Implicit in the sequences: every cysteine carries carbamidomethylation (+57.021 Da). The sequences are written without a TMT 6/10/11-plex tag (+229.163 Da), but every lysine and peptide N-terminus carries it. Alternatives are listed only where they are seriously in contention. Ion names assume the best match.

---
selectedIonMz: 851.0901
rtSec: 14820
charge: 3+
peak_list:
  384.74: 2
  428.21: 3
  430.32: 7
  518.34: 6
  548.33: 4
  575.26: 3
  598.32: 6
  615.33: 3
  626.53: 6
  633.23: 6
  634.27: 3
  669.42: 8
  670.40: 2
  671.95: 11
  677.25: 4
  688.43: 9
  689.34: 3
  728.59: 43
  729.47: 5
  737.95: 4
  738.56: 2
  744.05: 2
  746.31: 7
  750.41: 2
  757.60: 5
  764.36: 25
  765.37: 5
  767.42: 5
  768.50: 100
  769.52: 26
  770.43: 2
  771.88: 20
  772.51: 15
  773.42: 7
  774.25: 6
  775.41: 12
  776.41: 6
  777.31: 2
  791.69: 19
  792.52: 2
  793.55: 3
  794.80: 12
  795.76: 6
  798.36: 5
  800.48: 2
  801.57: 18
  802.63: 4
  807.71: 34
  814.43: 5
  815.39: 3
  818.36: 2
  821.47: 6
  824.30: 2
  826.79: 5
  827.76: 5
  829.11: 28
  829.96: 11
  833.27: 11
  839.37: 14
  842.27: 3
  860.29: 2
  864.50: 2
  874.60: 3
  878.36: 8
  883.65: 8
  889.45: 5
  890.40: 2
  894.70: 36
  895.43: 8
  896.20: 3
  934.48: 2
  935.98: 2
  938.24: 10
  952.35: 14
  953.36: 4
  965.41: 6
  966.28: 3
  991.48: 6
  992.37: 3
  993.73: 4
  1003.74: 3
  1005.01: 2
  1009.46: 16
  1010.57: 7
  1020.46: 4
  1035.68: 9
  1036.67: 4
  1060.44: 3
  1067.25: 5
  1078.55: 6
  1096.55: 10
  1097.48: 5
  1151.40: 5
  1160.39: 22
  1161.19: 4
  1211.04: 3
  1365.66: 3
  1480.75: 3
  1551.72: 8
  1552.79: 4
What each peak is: [(548.33, "y5+"), (677.25, "y6+"), (764.36, "y7+"), (895.43, "y8+"), (952.35, "y9+"), (1009.46, "y10+"), (1096.55, "y11+"), (430.32, "b2+"), (669.42, "b5+"), (768.50, "b6+"), (1035.68, "b9+"), (671.95, "b11++"), (728.59, "b12++"), (771.88, "b13++"), (800.48, "b14++"), (829.11, "b15++"), (894.70, "b16++"), (938.24, "b17++"), (1160.39, "b21++"), (746.31, "y7-H2O+"), (991.48, "y10-H2O+"), (791.69, "b14-H2O++"), (670.40, "b5+ isotope"), (765.37, "y7+ isotope"), (769.52, "b6+ isotope"), (953.36, "y9+ isotope"), (992.37, "y10-H2O+ isotope"), (1010.57, "y10+ isotope"), (1036.67, "b9+ isotope"), (1097.48, "y11+ isotope")]
Shortlist:
1) TVPAAVPGICFLSGGMSEEDATL | 99%
Elemental formula: C108[13C]4H180N25[15N]O37S2 | Monoisotopic mass: 2550.2549 Da | Explained intensity: 55% | Bond coverage: 13 of 22 | Source protein: Fructose-bisphosphate aldolase (Aldob, F7FHU2) | Protein's organism: Rattus norvegicus | Measured neutral mass: 2550.248 Da | Termini: one end was not made by the enzyme

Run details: Source species: Rattus norvegicus. Conditions of this sample: strain: Han Wistar (RjHan:WI); time: 12 weeks on diet; diet: CDAA and CSAA animals mixed in one TMT plex. Enzyme used for proteolysis: trypsin. The instrument in this experiment was Orbitrap Fusion Lumos; ions were fragmented by CID. Fragment tolerance: 0.5 m/z.